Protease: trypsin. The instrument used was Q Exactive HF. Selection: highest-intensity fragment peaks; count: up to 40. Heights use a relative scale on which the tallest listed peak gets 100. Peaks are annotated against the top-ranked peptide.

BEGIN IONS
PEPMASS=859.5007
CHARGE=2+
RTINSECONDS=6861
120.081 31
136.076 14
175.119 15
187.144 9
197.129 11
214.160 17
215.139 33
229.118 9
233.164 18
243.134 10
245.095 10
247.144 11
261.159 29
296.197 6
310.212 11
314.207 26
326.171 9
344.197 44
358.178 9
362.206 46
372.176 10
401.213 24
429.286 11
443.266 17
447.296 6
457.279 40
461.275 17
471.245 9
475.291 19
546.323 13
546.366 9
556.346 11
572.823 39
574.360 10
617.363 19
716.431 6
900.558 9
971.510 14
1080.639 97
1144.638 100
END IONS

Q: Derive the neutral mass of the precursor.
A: First m/z − 1.00728, then × 2: 1716.987 Da.

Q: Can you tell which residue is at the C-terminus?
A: K, that is, lysine.

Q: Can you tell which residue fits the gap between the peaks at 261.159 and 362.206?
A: Here the gap is 101.047, a match for threonine (T) with its residue mass of 101.048.

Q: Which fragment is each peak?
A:
y(6) 546.323
y(7) +A 617.363
y(8) +V 716.431
y(10) +LA 900.558
y(12) +PM(ox) 1144.638
y(12)²⁺ 572.823
b(2) +FL 261.159
b(3) +T 362.206
b(4) +L 475.291
b(5) +V 574.360
y(12)-CH4SO 1080.639
b(3)-H2O 344.197
b(4)-H2O 457.279
b(5)-H2O 556.346
a(2) 233.164
a(4) 447.296
a(5) 546.366
int. LT-CO 187.144
int. VP 197.129
int. LT 215.139
int. PM(ox) 245.095
int. TLV-H2O 296.197
int. LVP 310.212
int. TLV 314.207
int. PM(ox)L 358.178
F immonium 120.081

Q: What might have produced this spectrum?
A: FLTLVPM(ox)LAVAGSLAAK
Certainty: near certain, 99%
Alternative assignments: n/a

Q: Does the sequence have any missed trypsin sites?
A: None.

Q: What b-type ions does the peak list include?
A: b2, b3, b4 and b5.

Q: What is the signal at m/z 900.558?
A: The peak at m/z 900.558 belongs to y(10), i.e. the last 10 residues (LAVAGSLAAK), charge 1+.

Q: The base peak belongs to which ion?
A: That's y(12) at m/z 1144.638, in other words the last 12 residues (PMLAVAGSLAAK), charge 1+.